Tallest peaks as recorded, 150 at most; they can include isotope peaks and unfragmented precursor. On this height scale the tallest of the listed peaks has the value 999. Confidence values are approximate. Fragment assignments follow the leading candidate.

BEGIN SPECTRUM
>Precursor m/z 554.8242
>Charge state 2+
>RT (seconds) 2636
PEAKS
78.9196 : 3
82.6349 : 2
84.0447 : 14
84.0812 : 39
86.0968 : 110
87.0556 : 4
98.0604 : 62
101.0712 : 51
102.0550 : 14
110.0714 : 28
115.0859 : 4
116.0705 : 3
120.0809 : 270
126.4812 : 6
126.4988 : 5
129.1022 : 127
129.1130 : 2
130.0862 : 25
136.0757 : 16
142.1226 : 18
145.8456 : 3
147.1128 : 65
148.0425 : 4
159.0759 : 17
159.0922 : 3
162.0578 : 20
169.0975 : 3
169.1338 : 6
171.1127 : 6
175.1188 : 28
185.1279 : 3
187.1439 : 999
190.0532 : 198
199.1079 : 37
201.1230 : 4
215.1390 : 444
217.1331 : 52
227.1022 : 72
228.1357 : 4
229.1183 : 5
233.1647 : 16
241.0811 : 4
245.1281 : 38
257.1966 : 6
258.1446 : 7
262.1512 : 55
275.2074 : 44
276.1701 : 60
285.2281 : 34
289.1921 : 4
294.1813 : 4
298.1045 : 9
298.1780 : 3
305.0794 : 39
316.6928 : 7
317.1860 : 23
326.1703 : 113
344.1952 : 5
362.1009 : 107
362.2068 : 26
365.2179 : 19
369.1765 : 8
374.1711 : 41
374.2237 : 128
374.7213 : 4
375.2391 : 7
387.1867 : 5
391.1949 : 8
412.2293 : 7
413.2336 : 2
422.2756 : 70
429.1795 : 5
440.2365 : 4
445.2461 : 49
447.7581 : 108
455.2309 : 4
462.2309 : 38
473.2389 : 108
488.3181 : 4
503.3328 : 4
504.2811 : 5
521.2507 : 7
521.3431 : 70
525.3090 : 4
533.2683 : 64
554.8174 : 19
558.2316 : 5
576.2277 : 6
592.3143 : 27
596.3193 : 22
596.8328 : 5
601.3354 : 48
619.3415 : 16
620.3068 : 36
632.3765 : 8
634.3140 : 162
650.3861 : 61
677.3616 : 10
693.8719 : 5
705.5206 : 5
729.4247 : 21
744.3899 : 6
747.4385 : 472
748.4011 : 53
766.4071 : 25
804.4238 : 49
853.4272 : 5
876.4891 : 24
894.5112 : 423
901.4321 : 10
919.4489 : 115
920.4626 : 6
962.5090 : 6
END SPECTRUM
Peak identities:
- y1, 147.1128
- y2, 275.2074
- y3, 422.2756
- y4, 521.3431
- y5, 650.3861
- y6, 747.4385
- y6^2, 374.2237
- y7, 894.5112
- y7^2, 447.7581
- b2, 215.1390
- b3, 362.2068
- y1-H2O, 129.1022
- y1-NH3, 130.0862
- y2-H2O, 257.1966
- y4-H2O, 503.3328
- y5-H2O, 632.3765
- y5-H2O^2, 316.6928
- y5-NH3^2, 317.1860
- y6-H2O, 729.4247
- y6-H2O^2, 365.2179
- y7-H2O, 876.4891
- b3-H2O, 344.1952
- a2, 187.1439
- internal PE-CO, 199.1079
- internal EV-CO, 201.1230
- internal FP-CO, 217.1331
- internal PE, 227.1022
- internal EV, 229.1183
- internal FP, 245.1281
- internal FK, 276.1701
- internal PEV, 326.1703
- internal FPE, 374.1711
- internal VFK, 375.2391
- internal FPEV, 473.2389
- internal EVFK, 504.2811
- internal PEVFK, 601.3354
- imm E-H2O, 84.0447
- imm K-NH3, 84.0812
- imm L/I, 86.0968
- imm E, 102.0550
- imm F, 120.0809
Peptide candidates:
1. TIFPEVFKK: high
Modifications: none; Chemical formula: C55H85N11O13; Theoretical neutral mass: 1107.6328 Da; Matched intensity: 73%; Protein: Pyrimidine 5'-nucleotidase (SMACR_01726, A0A8S9A1U0); Protein positions: 233-241; Protein's organism: Sordaria macrospora

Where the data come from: organism=Sordaria macrospora. Conditions of this sample: strain: R19027 (wild type); genotype: wild type; genome: PRJNA391581; material: mycelium; time: 7 days; medium: BMM liquid medium; method: trypsin digestion, pH 8. The digesting enzyme was trypsin.